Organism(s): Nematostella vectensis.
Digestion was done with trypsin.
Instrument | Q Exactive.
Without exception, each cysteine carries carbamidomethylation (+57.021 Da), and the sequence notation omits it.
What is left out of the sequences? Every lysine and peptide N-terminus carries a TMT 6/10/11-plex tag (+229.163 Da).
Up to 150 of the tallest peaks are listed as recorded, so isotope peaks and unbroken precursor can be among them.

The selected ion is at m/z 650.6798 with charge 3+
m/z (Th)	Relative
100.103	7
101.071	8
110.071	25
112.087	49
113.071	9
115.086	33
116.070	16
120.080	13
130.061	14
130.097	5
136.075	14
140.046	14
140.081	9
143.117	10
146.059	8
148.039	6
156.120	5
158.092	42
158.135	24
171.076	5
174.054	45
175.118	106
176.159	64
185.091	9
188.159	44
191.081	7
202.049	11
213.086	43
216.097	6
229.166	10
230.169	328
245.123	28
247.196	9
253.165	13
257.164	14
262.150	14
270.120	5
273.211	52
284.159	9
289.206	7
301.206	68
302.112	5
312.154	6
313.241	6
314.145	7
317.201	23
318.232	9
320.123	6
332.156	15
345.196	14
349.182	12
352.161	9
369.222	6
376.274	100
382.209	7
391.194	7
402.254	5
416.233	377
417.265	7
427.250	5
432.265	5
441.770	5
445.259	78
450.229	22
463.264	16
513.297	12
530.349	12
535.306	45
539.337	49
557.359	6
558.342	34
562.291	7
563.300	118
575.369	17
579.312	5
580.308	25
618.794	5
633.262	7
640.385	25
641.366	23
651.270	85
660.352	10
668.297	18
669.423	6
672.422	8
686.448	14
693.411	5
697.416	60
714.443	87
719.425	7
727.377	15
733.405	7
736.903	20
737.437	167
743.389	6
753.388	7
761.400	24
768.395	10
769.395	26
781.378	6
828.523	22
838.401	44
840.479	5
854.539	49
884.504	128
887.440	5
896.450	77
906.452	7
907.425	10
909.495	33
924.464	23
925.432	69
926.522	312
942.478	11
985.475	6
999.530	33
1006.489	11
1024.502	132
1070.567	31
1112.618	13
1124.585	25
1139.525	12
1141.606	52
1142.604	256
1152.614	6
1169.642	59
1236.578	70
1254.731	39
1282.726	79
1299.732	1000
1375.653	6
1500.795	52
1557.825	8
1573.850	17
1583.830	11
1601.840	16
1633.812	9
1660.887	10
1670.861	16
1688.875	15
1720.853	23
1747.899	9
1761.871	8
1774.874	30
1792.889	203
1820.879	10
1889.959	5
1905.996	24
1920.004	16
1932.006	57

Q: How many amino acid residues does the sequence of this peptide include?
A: It contains 15 residues.

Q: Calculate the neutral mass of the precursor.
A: 1949.018 Da; that is (m/z − 1.00728) times 3.

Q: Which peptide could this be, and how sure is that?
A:
1. SQIRPDVSGIW(diox)TSSR (high, 90%)

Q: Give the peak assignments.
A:
* 175.118 = y_1
* 262.150 = y_2
* 349.182 = y_3
* 450.229 = y_4
* 668.297 = y_5
* 781.378 = y_6
* 391.194 = y_6(2+)
* 838.401 = y_7
* 925.432 = y_8
* 1024.502 = y_9
* 1139.525 = y_10
* 1236.578 = y_11
* 618.794 = y_11(2+)
* 753.388 = y_13(2+)
* 1633.812 = y_14
* 317.201 = b_1
* 445.259 = b_2
* 558.342 = b_3
* 714.443 = b_4
* 926.522 = b_6
* 513.297 = b_7(2+)
* 1112.618 = b_8
* 1169.642 = b_9
* 1282.726 = b_10
* 1500.795 = b_11
* 1601.840 = b_12
* 1688.875 = b_13
* 158.092 = y_1-17
* 245.123 = y_2-17
* 332.156 = y_3-17
* 907.425 = y_8-18
* 1006.489 = y_9-18
* 1375.653 = y_12-17
* 427.250 = b_2-18
* 697.416 = b_4-17
* 909.495 = b_6-17
* 1152.614 = b_9-17
* 1583.830 = b_12-18
* 1670.861 = b_13-18
* 289.206 = a_1
* 417.265 = a_2
* 530.349 = a_3
* 686.448 = a_4
* 1254.731 = a_10
* 1573.850 = a_12
* 1660.887 = a_13
* 312.154 = int. PDV
* 101.071 = imm Q
* 112.087 = imm R-17
* 230.169 = intact tag

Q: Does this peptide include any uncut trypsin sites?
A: No missed sites.